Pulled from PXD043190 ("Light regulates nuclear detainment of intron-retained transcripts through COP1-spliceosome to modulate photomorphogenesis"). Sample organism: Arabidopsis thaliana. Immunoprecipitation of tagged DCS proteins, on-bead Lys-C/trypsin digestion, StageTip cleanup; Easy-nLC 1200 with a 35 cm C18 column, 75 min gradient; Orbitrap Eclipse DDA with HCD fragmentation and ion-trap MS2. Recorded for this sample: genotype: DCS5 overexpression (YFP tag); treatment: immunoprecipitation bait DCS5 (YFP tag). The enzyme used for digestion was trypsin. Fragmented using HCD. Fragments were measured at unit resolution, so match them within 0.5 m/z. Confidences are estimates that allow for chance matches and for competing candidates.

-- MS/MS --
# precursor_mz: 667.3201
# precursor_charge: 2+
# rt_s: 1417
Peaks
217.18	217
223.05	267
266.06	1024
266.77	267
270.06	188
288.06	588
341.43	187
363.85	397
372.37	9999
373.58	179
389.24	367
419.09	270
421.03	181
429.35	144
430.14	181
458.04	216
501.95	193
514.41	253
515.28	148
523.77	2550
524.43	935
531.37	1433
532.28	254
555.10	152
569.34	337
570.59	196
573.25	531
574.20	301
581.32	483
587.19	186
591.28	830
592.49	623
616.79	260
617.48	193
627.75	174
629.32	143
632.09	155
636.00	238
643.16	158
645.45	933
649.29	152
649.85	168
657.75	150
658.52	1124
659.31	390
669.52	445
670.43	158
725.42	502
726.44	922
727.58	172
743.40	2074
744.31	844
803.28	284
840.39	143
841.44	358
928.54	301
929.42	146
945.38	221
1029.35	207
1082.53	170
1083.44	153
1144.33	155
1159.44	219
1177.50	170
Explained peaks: 288.06 = b3, 372.37 = y6++, 389.24 = b4, 514.41 = y4-NH3, 523.77 = y9++, 531.37 = y4, 532.28 = y4 isotope, 573.25 = b6-H2O, 581.32 = y10++, 591.28 = b6, 616.79 = y11++, 658.52 = precursor-H2O++, 725.42 = y6-H2O, 726.44 = y6-NH3, 727.58 = y6-NH3 isotope, 743.40 = y6, 744.31 = y6 isotope, 803.28 = b8, 841.44 = y7-NH3, 928.54 = y8-NH3, 929.42 = y8-NH3 isotope, 945.38 = y8, 1159.44 = b11
Call: TADTSDPDSLRR
ID confidence: 0.99
PTMs: none | Monoisotopic mass: 1332.6270 Da | Share of listed intensity explained: 69% | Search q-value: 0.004 | Peptide ends: one end was not made by the enzyme